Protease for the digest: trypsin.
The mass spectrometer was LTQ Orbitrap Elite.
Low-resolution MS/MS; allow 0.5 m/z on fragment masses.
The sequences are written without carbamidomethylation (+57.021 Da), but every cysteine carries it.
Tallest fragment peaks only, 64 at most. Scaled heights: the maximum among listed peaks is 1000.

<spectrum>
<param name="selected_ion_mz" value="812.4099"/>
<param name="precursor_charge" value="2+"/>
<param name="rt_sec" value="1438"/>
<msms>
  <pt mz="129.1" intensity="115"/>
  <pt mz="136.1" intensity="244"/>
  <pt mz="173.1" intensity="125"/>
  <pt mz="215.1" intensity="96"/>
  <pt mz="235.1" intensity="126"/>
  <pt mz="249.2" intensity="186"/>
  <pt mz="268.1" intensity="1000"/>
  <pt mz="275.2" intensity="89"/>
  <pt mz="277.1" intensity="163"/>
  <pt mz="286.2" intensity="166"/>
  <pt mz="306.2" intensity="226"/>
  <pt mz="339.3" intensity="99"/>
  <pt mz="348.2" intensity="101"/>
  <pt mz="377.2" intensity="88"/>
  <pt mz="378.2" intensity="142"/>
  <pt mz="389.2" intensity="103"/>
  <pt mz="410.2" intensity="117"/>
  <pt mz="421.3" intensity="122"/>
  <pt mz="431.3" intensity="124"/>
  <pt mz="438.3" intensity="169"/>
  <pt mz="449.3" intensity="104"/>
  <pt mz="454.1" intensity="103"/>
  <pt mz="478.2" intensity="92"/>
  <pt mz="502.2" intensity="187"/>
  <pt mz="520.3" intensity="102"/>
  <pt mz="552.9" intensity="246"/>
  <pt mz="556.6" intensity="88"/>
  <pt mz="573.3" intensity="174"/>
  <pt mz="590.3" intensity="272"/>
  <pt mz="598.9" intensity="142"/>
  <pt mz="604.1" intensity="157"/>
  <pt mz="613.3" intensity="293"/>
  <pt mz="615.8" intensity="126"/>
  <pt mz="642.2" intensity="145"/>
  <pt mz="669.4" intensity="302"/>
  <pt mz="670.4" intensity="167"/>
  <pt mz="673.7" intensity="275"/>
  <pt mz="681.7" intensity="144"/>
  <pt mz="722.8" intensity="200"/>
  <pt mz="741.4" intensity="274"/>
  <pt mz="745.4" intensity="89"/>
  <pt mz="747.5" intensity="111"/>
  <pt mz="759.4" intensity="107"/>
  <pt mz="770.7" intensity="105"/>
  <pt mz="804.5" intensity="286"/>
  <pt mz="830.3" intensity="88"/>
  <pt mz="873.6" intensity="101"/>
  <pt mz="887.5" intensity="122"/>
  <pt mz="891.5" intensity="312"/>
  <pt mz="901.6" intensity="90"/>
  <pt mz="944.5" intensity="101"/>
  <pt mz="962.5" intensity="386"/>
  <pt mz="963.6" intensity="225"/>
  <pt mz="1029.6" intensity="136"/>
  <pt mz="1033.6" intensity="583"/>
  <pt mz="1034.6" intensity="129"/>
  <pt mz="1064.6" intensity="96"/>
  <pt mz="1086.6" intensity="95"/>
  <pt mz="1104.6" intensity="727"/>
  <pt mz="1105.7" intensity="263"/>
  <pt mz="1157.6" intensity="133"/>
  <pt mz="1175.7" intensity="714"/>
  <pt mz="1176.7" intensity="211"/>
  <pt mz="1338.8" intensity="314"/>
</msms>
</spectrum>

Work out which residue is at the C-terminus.
Lysine (K).

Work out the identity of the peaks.
immonium Y 136.1
b2 173.1
b3-H2O 268.1
y2 275.2
b3 286.2
a4 or y3-NH3 421.3
b4-H2O 431.3
y3 438.3
b4 449.3
b5 520.3
y11(2+) 552.9
b6-H2O 573.3
y6 747.5
y7 804.5
y8 891.5
y9-H2O 944.5
y9 962.5
y9+i 963.6
y10 1033.6
y10+i 1034.6
y11-H2O 1086.6
y11 1104.6
y11+i 1105.7
y12-H2O 1157.6
y12 1175.7
y12+i 1176.7
y13 1338.8

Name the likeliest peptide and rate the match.
ATLYAAAASGHGDYKK
Reliability: 99%
Competing matches: n/a

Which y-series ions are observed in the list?
y2, y3, y6, y7, y8, y9, y10, y11, y12 and y13.

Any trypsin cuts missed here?
Yes: after K15 (1 in all).